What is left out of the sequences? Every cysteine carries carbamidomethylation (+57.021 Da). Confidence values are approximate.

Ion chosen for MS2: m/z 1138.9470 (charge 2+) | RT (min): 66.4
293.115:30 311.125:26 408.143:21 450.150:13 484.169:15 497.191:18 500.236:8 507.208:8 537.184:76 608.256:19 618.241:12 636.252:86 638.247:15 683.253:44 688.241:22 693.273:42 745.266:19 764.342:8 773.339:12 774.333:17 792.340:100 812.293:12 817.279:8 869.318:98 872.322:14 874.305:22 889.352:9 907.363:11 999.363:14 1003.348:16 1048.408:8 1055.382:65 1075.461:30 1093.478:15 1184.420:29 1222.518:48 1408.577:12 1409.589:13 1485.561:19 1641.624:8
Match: DYEEVGVDSVEGEGEGEGEEY
How sure: 0.99
PTMs: none
Calculated mass: 2275.8764 Da
Order not shown by the fragments: D1-E3, S9-V10, G12-E13, G16-E17, G18-E19, E20-Y21
Peak annotations: 293.115 = y2-H2O, 311.125 = y2, 408.143 = b3, 497.191 = y4, 537.184 = b4, 608.256 = a5, 618.241 = b5-H2O, 636.252 = b5, 683.253 = y6, 693.273 = b6, 764.342 = a7, 774.333 = b7-H2O, 792.340 = b7, 812.293 = y7, 869.318 = y8, 889.352 = b8-H2O, 907.363 = b8, 1055.382 = y10, 1075.461 = b10-H2O, 1093.478 = b10, 1184.420 = y11, 1222.518 = b11, 1408.577 = b13, 1409.589 = b13 isotope, 1485.561 = y14, 1641.624 = y16

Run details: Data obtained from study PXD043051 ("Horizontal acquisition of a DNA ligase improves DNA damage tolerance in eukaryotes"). This sample is of Adineta vaga origin. Recorded for this sample: material: whole animal soluble protein extract. Enzyme used for proteolysis: trypsin. What were the spectra measured on? timsTOF Pro.